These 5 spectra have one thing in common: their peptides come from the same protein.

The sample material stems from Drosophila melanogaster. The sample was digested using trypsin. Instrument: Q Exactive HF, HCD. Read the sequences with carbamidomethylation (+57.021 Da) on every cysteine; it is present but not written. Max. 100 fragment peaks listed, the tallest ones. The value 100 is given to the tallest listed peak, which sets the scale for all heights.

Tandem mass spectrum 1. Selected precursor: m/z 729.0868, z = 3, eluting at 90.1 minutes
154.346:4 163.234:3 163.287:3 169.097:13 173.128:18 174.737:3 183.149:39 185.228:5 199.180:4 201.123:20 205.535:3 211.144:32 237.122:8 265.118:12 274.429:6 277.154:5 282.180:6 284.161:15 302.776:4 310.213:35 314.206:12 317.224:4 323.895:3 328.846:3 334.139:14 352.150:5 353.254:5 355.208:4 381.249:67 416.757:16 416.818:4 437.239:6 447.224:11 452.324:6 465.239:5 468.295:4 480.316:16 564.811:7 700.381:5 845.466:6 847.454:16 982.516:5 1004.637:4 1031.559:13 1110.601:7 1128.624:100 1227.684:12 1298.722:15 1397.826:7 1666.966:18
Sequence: LSTYLPIVAVPAIFTMLAHK
Confidence in the match: 0.99
Ions assigned: 355.208 -> y3, 468.295 -> y4, 700.381 -> y6, 847.454 -> y7, 1031.559 -> y9, 1128.624 -> y10, 564.811 -> y10^2, 1227.684 -> y11, 1298.722 -> y12, 201.123 -> b2, 465.239 -> b4, 1110.601 -> y10-H2O, 284.161 -> b3-H2O, 447.224 -> b4-H2O, 173.128 -> a2, 437.239 -> a4, 282.180 -> internal-PAI, 310.213 -> internal-PIV, 334.139 -> internal-STY-H2O, 352.150 -> internal-STY, 381.249 -> internal-PIVA, 480.316 -> internal-PIVAV

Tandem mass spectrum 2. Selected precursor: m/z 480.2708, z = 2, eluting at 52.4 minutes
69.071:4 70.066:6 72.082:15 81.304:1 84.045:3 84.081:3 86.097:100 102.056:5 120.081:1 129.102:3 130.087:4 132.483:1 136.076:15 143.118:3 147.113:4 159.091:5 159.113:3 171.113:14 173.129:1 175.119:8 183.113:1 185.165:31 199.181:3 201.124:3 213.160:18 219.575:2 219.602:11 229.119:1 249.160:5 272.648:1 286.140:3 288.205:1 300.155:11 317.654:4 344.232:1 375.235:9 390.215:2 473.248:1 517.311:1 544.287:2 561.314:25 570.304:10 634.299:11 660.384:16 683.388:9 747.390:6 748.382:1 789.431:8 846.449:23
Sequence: IGEVWSLR
Confidence in the match: 0.99
Ions assigned: 175.119 -> y1, 288.205 -> y2, 375.235 -> y3, 561.314 -> y4, 660.384 -> y5, 789.431 -> y6, 846.449 -> y7, 171.113 -> b2, 300.155 -> b3, 544.287 -> y4-NH3, 272.648 -> y4-NH3^2, 143.118 -> a2, 173.129 -> internal-SL-CO, 183.113 -> internal-SL-H2O, 201.124 -> internal-SL, 229.119 -> internal-EV, 286.140 -> internal-GEV, 72.082 -> immonium V, 84.045 -> immonium E-H2O, 86.097 -> immonium L/I, 102.056 -> immonium E, 159.091 -> immonium W

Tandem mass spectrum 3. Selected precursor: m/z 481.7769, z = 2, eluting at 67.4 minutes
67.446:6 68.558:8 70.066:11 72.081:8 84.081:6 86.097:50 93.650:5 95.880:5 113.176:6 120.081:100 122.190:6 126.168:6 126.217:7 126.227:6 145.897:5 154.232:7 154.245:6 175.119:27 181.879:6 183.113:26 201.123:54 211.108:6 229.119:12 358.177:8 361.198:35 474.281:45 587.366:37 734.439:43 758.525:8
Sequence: EVFLLWR
Confidence in the match: 0.99
Ions assigned: 175.119 -> y1, 361.198 -> y2, 474.281 -> y3, 587.366 -> y4, 734.439 -> y5, 229.119 -> b2, 211.108 -> b2-H2O, 358.177 -> b3-H2O, 201.123 -> a2, 72.081 -> immonium V, 86.097 -> immonium L/I, 120.081 -> immonium F

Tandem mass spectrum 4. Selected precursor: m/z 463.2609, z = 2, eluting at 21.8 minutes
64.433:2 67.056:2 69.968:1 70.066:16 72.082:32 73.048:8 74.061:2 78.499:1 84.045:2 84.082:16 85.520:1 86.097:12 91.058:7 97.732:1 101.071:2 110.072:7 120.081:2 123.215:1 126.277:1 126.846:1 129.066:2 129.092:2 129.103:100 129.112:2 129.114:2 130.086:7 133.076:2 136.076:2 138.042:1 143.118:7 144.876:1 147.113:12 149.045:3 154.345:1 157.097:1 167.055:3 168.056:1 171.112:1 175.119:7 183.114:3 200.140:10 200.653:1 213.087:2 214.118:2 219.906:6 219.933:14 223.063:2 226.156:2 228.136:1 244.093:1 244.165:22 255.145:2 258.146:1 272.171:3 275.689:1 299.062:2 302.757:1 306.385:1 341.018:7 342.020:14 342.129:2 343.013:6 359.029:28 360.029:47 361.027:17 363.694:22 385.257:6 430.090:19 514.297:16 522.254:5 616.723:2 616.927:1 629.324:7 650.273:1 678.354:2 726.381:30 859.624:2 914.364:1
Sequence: AKPDELPR
Confidence in the match: 0.99
Ions assigned: 175.119 -> y1, 272.171 -> y2, 385.257 -> y3, 514.297 -> y4, 629.324 -> y5, 726.381 -> y6, 363.694 -> y6^2, 200.140 -> b2, 255.145 -> y2-NH3, 183.114 -> b2-NH3, 342.129 -> internal-PDE, 70.066 -> immonium P, 84.045 -> immonium E-H2O, 84.082 -> immonium K-NH3, 86.097 -> immonium L/I, 129.114 -> immonium R

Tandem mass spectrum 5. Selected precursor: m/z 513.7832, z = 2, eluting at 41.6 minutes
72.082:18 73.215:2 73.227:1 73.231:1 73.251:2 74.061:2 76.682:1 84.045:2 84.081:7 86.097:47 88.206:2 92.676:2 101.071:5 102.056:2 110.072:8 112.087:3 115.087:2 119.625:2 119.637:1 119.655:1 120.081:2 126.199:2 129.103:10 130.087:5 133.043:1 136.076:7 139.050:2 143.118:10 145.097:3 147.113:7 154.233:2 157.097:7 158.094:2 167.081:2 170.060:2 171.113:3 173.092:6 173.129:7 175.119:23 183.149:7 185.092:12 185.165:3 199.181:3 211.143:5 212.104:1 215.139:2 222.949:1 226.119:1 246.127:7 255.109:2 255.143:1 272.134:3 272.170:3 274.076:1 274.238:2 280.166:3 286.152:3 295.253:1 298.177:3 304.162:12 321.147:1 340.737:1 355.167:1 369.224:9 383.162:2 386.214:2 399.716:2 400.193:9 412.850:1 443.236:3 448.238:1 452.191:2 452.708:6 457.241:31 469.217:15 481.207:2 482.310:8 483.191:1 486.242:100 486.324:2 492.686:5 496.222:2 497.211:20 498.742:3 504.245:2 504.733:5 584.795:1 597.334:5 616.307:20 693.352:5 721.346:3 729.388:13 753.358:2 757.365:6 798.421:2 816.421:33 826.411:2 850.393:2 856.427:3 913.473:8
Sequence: IPSITENPR
Confidence in the match: 0.99
Ions assigned: 175.119 -> y1, 272.170 -> y2, 386.214 -> y3, 616.307 -> y5, 729.388 -> y6, 816.421 -> y7, 913.473 -> y8, 457.241 -> y8^2, 211.143 -> b2, 298.177 -> b3, 158.094 -> y1-NH3, 255.143 -> y2-NH3, 448.238 -> y8-H2O^2, 280.166 -> b3-H2O, 183.149 -> a2, 74.061 -> immonium T, 84.045 -> immonium E-H2O, 86.097 -> immonium L/I, 102.056 -> immonium E, 112.087 -> immonium R-NH3
Further peaks fit a co-eluting peptide: TAVCDIPPR (2+), giving 173.092 -> b2, 369.224 -> y3, 482.310 -> y4, 597.334 -> y5, 757.365 -> y6

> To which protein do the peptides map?
Transmembrane protein 126 (Tmem126, Q9VLM7).

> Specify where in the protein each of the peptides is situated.
AKPDELPR (6-13), IGEVWSLR (37-44), LSTYLPIVAVPAIFTMLAHK (77-96), IPSITENPR (151-159), EVFLLWR (160-166).

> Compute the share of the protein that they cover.
23% coverage, from 52 of 223 residues.